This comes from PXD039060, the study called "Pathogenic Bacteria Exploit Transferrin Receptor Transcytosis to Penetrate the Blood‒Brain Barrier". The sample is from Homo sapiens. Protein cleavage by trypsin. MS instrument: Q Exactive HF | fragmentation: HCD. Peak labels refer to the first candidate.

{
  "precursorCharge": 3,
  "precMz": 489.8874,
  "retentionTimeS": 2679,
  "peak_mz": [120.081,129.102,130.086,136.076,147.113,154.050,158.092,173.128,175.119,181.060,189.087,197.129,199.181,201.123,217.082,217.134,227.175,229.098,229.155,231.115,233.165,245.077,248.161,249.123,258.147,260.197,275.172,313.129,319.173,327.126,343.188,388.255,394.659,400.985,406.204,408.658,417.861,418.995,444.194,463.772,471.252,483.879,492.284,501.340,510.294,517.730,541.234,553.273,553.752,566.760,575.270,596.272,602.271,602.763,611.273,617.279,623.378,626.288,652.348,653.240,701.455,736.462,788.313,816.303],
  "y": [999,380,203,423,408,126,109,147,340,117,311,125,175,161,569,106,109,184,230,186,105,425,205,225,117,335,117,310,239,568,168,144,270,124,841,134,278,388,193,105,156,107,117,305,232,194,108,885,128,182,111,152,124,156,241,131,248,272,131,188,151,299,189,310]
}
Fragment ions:
y1 +R: 175.119
y3 +GS: 319.173
y4 +S: 406.204
y5 +F: 553.273
y6 +V: 652.348
y9²⁺ +VE(ca)Y: 541.234
y11²⁺ +AV: 626.288
y11³⁺: 417.861
b2 +SE: 217.082
b6: 653.240
b7 +Y: 816.303
y1-NH3: 158.092
y11-H2O²⁺: 617.279
a2: 189.087
a7: 788.313
p-H2O³⁺: 483.879
imm F: 120.081
imm Y: 136.076
Putative IDs: {"SEAVVEYVFSGSR + a calcium ion in place of two protons (+37.947 Da) (site open)": "highly likely"}
Protein match: Staphylococcal nuclease domain-containing protein 1 (SND1, Q7KZF4) | Protein positions: 527-539 | Species: Homo sapiens | Neutral mass: 1466.640 Da